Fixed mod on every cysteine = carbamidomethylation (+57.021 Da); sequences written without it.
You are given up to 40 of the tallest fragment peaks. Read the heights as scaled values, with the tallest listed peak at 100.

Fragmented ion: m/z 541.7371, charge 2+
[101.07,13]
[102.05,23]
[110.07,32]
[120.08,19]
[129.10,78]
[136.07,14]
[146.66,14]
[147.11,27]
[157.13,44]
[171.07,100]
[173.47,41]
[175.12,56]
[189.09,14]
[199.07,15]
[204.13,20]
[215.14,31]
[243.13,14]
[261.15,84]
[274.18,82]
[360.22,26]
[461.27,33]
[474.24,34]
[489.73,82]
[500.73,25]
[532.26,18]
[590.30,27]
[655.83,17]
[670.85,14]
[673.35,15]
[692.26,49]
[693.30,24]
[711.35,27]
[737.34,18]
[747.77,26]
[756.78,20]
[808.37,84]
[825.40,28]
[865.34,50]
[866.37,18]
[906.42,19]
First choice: ESEM[+15.9949]ETVGGK
Probability correct: 99%
Chemical formula: C42H71N11O20S
Bonds covered: 7 of 9
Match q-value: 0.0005
Protein: Gastrotropin-like protein (ROHU_003058, A0A498LG54)
Location: 69-78
Organism: Labeo rohita
Precursor neutral mass: 1081.460 Da
Residues the ladder does not order: E1-E3
Fragment assignments: 102.05 = a1; 129.10 = y1-H2O; 147.11 = y1; 189.09 = a2; 199.07 = b2-H2O; 204.13 = y2; 261.15 = y3; 360.22 = y4; 461.27 = y5; 590.30 = y6; 673.35 = y7-CH4SO; 737.34 = y7

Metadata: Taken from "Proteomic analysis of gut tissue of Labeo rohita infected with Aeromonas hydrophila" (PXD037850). The biological material was derived from Labeo rohita. Sample conditions: material: intestine tissue; treatment: vehicle (PBS injection); time: 48 hours post infection. The digestion used trypsin. MS/MS on Orbitrap Fusion, fragmentation by HCD.